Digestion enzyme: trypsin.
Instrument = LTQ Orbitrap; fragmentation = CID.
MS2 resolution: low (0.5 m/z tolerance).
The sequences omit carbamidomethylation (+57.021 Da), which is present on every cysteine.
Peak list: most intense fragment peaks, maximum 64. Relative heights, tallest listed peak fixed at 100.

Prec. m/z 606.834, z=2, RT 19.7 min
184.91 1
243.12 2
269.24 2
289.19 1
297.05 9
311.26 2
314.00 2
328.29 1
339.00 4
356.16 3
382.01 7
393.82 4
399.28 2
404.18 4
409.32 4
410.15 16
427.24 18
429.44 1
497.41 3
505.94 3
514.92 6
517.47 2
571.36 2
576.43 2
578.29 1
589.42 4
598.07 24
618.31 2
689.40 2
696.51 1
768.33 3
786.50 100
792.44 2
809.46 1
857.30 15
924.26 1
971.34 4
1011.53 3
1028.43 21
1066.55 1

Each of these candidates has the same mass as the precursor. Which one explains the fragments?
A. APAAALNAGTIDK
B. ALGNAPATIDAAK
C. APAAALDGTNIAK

Option B: ALGNAPATIDAAK. Ion types: b and y; matched: 4 for A, 20 for B and 5 for C.

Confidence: 0.99
Matched peaks:
289.19: y3
339.00: b4-NH3
356.16: b4
393.82: y8++
404.18: y4
409.32: b5-H2O
410.15: b5-NH3
427.24: b5
514.92: y11++
598.07: precursor-H2O++
618.31: y6
768.33: y8-H2O
786.50: y8
809.46: b9
857.30: y9
971.34: y10
1011.53: y11-NH3
1028.43: y11
1066.55: b12